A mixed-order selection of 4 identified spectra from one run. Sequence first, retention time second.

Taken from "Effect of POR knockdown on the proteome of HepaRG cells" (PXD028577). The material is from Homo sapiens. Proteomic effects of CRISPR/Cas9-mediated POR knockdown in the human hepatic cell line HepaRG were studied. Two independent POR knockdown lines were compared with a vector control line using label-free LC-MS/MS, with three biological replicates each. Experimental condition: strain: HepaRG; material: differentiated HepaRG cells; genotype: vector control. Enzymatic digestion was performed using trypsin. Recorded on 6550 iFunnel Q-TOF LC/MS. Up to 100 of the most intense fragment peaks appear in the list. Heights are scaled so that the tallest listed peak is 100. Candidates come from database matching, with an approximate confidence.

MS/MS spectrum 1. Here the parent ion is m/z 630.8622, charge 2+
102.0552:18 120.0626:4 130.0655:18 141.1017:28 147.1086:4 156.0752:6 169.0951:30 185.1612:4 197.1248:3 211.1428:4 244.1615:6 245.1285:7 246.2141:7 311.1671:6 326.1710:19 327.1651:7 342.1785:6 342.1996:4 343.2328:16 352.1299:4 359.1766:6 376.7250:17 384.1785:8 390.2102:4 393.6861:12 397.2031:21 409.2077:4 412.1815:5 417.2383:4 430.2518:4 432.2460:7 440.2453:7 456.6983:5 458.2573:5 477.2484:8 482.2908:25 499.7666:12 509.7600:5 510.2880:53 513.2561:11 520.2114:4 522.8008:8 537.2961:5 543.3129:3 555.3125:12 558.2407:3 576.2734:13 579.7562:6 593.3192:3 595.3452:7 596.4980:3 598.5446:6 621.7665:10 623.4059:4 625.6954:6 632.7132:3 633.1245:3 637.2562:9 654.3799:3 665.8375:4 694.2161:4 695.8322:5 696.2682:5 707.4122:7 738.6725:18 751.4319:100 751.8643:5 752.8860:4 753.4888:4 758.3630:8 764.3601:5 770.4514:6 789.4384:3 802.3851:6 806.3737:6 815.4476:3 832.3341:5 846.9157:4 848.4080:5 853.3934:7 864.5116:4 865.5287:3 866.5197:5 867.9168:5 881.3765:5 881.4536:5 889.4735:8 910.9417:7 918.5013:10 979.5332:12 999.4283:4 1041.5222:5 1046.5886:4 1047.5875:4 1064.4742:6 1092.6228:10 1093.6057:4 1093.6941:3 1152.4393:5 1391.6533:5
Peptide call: APLDIPVPDPVK (very strong)
What each peak is: 141.1017 a2, 169.0951 b2, 326.1710 int PLD, 342.1996 int LDI, 343.2328 y3, 397.2031 b4, 409.2077 int PVPD, 440.2453 y4-H2O, 458.2573 y4, 482.2908 a5, 510.2880 b5, 537.2961 y5-H2O, 555.3125 y5, 595.3452 y11++, 654.3799 y6, 751.4319 y7, 864.5116 y8, 918.5013 b9, 979.5332 y9, 1092.6228 y10
Retention time: 34.0 min

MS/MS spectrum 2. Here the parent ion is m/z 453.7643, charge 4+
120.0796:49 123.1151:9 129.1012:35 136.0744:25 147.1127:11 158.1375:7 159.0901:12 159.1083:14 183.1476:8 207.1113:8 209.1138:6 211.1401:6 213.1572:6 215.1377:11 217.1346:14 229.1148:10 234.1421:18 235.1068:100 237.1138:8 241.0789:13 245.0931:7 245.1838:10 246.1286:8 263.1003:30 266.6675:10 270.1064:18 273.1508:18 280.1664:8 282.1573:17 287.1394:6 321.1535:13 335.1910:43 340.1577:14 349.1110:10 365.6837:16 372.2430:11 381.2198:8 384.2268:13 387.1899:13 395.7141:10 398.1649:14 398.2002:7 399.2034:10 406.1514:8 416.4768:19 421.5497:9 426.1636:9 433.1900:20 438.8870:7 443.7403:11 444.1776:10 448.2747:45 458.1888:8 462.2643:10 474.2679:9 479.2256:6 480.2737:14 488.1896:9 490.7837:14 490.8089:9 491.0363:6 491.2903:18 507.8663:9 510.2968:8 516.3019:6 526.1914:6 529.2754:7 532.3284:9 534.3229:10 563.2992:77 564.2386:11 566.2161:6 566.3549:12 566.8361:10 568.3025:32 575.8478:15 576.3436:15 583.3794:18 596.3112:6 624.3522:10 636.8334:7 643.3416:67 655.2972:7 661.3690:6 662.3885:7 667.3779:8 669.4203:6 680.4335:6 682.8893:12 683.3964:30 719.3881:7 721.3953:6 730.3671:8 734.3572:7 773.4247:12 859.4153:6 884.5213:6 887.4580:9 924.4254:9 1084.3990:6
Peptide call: KIEVIKPGDLGVDLTSK (very strong)
What each peak is: 129.1012 y1-H2O, 147.1127 y1, 234.1421 y2, 270.1064 int PGD, 273.1508 y5-H2O++, 282.1573 y5++, 335.1910 y3, 384.2268 b11+++, 398.2002 int KPGD, 448.2747 y4, 490.7837 b9++, 563.2992 y5, 566.3549 b5-NH3, 566.8361 b11-H2O++, 575.8478 b11++, 583.3794 b5, 682.8893 b13++, 719.3881 y7
Retention time: 28.7 min

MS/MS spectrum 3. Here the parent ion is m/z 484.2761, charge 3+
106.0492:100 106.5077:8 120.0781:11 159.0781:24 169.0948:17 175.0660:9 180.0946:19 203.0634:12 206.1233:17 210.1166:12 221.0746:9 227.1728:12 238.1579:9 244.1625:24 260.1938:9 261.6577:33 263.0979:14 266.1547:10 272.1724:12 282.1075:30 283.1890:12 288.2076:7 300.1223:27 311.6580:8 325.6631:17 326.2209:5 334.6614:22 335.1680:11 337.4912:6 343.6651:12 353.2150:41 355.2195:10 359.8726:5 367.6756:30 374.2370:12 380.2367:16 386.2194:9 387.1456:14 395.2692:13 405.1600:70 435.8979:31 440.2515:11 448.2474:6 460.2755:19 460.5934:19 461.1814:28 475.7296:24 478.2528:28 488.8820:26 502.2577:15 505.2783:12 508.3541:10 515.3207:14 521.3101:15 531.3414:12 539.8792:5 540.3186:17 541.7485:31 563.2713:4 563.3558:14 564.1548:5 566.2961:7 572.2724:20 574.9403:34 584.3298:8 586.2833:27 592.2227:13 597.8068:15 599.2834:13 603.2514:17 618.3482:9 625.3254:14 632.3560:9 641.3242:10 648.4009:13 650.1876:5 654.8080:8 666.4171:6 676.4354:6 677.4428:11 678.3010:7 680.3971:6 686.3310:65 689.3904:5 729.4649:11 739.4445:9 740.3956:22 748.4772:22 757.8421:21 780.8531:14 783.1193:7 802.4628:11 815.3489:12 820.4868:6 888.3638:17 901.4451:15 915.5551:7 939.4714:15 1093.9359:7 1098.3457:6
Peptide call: LLPALASVPALPSDS (very strong)
What each peak is: 106.0492 y1, 203.0634 y2-H2O, 221.0746 y2, 227.1728 b2, 353.2150 int PALA, 387.1456 y4-H2O, 395.2692 b4, 405.1600 y4, 440.2515 int PALAS, 508.3541 b5, 648.4009 b7-H2O, 666.4171 b7, 686.3310 y7, 915.5551 b10-H2O
Retention time: 40.1 min

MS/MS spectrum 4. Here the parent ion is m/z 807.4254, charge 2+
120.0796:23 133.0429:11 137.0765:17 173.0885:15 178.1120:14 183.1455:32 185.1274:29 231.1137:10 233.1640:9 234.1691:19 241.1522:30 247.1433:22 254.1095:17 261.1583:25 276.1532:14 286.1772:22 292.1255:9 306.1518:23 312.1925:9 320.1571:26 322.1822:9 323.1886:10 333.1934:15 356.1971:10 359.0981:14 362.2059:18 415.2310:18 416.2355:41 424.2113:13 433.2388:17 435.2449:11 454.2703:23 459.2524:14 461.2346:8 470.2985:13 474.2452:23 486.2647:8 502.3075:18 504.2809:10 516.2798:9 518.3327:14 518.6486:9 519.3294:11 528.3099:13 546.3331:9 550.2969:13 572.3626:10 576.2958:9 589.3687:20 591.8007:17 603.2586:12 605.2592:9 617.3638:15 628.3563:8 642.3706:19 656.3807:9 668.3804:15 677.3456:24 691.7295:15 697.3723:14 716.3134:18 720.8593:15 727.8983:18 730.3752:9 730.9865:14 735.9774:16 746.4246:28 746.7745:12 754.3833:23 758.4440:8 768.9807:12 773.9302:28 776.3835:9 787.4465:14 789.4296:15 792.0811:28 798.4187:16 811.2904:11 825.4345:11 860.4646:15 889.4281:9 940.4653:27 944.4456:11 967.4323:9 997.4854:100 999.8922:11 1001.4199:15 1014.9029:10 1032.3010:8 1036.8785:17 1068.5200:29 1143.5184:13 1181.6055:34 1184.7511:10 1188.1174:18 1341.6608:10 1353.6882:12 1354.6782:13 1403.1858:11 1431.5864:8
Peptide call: LFTALAGWGFEVFR (very strong)
What each peak is: 120.0796 imm. F, 233.1640 a2, 261.1583 b2, 286.1772 int TAL, 320.1571 int FTA, 322.1822 y2, 362.2059 b3, 415.2310 b4-H2O, 433.2388 b4, 518.3327 a5, 528.3099 b5-H2O, 546.3331 b5, 550.2969 y4, 589.3687 a6, 617.3638 b6, 656.3807 b7-H2O, 677.3456 y12++, 697.3723 y5, 754.3833 y6, 798.4187 p-H2O++, 860.4646 b8, 940.4653 y7, 997.4854 y8, 1068.5200 y9, 1181.6055 y10, 1353.6882 y12
Retention time: 49.7 min